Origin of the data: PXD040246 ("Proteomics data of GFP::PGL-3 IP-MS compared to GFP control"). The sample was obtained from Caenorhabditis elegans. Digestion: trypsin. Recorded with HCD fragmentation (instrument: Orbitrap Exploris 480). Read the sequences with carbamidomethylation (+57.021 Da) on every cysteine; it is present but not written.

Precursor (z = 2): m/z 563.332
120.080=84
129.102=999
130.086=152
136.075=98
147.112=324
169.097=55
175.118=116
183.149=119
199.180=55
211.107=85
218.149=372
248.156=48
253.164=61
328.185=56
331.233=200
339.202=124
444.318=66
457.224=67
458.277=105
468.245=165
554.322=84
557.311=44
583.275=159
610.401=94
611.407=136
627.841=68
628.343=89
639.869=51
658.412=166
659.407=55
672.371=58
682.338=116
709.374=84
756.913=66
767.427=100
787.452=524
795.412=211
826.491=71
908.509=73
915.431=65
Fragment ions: 147.112: y1 +K; 218.149: y2 +A; 331.233: y3 +I; 444.318: y4 +I; 658.412: y6 +DV; 787.452: y7 +E; 458.277: y8^2 +K; 211.107: b2 +LN[-17.0265]; 339.202: b3 +K; 468.245: b4 +E; 583.275: b5 +D; 682.338: b6 +V; 908.509: b8 +II; 129.102: y1-18; 130.086: y1-17; 554.322: precursor-18^2; 328.185: int(DVI); 457.224: int(EDVI)
Putative peptide: LN[-17.0265]KEDVIIAK [40%]
Measured neutral mass: 1124.649 Da